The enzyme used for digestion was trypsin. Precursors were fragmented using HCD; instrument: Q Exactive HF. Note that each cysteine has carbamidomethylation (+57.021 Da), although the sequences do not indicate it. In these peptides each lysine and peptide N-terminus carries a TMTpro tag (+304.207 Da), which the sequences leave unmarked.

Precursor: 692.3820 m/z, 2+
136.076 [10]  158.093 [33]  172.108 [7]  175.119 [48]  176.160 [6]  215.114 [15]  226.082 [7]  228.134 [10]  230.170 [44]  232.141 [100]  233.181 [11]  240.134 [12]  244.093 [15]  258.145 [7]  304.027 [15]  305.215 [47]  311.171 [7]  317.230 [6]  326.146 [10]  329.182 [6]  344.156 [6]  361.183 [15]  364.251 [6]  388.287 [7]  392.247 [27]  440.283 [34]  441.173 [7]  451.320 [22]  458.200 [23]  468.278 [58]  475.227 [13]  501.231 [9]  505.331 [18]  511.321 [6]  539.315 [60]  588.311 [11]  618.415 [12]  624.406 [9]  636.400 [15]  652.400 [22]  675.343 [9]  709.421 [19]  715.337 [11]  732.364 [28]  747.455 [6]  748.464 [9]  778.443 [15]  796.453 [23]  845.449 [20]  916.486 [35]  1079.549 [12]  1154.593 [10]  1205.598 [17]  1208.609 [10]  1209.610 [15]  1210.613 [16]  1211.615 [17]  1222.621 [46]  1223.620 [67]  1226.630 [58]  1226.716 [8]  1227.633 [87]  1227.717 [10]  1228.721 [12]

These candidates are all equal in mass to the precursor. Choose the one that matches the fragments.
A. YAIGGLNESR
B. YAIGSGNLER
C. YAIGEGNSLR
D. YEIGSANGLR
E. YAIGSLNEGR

E; YAIGSLNEGR.

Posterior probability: 99%
Marked peaks:
* 136.08 = imm Y
* 158.09 = y1-NH3
* 175.12 = y1
* 215.11 = y2-NH3
* 226.08 = int(NE-H2O)
* 228.13 = int(LN)
* 232.14 = y2
* 240.13 = int(IGS-H2O)
* 244.09 = int(NE)
* 258.15 = int(IGS)
* 305.22 = intact tag
* 329.18 = int(AIGS)
* 344.16 = y3-NH3
* 361.18 = y3
* 440.28 = a1
* 458.20 = y4-NH3
* 468.28 = b1
* 475.23 = y4
* 511.32 = a2
* 539.32 = b2
* 588.31 = y5
* 624.41 = a3
* 652.40 = b3
* 675.34 = y6
* 709.42 = b4
* 715.34 = y7-NH3
* 732.36 = y7
* 778.44 = b5-H2O
* 796.45 = b5
* 845.45 = y8
* 916.49 = y9